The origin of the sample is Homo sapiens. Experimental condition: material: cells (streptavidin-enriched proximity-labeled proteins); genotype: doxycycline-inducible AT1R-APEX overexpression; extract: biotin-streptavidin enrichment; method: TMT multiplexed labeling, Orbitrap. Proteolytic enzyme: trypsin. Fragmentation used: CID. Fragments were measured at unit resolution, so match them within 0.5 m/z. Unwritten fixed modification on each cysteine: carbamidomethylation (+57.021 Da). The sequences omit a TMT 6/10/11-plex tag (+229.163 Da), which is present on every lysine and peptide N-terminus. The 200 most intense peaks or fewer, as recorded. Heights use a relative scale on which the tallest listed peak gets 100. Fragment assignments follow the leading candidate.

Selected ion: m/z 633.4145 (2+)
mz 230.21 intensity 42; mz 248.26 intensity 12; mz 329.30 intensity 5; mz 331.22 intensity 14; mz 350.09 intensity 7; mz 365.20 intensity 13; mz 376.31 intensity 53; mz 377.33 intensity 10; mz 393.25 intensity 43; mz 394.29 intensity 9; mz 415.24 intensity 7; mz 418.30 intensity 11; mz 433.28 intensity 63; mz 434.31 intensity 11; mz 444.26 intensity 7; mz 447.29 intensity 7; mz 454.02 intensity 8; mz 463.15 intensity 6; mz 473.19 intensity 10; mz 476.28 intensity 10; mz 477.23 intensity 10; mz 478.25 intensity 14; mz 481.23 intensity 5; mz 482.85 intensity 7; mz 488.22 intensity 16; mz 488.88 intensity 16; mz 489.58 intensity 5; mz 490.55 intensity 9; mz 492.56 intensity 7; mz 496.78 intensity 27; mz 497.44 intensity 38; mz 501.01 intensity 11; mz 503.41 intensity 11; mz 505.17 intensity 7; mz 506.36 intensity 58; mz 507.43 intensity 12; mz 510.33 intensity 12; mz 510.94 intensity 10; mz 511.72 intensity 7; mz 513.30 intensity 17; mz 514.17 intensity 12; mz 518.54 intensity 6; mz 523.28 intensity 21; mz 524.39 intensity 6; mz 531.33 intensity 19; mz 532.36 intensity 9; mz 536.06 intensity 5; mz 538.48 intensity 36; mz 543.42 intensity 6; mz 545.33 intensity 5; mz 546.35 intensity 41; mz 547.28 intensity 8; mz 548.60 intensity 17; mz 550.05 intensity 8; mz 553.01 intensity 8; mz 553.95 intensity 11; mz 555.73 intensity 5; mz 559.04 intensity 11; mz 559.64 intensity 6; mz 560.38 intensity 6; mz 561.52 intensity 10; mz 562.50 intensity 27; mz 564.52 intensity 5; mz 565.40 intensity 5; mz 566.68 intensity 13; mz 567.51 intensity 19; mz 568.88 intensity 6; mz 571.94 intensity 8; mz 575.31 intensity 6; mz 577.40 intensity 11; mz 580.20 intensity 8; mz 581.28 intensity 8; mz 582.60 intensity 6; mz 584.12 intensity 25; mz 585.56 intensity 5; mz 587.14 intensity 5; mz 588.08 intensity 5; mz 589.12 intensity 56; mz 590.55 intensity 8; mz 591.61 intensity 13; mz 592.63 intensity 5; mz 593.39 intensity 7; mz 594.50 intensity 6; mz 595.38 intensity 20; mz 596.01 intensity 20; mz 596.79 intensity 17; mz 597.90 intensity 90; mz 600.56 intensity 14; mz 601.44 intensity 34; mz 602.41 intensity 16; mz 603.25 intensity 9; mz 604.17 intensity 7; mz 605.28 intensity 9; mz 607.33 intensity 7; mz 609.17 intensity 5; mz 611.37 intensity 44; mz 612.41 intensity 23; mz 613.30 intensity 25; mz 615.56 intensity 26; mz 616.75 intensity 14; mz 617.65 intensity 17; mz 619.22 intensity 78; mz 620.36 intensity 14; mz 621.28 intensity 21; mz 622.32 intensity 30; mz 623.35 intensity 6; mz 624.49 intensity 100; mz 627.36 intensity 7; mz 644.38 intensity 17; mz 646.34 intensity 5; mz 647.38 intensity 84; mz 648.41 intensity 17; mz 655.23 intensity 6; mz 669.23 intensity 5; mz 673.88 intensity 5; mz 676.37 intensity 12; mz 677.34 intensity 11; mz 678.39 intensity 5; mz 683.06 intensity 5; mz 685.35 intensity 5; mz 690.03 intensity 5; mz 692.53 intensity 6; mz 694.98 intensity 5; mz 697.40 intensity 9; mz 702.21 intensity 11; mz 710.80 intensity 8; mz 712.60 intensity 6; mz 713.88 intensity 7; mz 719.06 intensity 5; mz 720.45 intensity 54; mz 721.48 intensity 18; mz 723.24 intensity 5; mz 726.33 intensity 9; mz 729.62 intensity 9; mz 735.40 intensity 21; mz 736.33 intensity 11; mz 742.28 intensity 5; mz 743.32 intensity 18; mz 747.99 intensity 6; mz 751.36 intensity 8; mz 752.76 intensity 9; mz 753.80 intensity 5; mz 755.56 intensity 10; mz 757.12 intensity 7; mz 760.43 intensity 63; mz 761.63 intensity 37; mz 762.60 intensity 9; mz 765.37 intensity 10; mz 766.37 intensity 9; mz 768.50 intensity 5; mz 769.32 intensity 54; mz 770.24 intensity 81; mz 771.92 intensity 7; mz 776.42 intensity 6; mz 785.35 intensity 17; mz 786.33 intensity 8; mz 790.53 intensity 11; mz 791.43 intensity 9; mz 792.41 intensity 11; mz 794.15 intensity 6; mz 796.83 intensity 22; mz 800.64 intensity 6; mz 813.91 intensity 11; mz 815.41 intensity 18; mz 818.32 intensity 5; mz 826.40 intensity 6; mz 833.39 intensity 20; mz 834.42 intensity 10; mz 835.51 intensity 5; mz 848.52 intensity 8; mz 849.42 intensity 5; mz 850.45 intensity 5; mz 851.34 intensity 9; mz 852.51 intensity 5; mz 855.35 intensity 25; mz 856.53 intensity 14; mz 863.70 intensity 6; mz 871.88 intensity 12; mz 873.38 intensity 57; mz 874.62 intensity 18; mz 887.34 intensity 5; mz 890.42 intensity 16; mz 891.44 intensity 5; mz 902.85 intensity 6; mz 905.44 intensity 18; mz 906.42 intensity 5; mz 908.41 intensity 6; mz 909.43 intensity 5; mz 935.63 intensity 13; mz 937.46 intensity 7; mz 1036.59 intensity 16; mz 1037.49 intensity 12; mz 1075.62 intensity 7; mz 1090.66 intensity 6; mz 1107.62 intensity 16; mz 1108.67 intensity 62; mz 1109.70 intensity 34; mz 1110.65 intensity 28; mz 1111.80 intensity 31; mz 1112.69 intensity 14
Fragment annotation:
365.20: a1+
376.31: y1+
377.33: y1+ M+1
393.25: b1+
394.29: b1+ M+1
415.24: y2-H2O+
433.28: y2+
434.31: y2+ M+1
478.25: a2+
488.22: b2-H2O+
506.36: b2+
507.43: b2+ M+1
546.35: y3+
547.28: y3+ M+1
601.44: b3-H2O+
602.41: b3-H2O+ M+1
624.49: prec-H2O++
647.38: y4+
648.41: y4+ M+1
720.45: b4+
721.48: b4+ M+1
760.43: y5+
761.63: y5+ M+1
873.38: y6+
Putative peptide: YLLTLGK (medium, 65%) / YLITLGK (very low, 30%)
Mass alone cannot separate the I and L versions.
Measured neutral mass: 1264.814 Da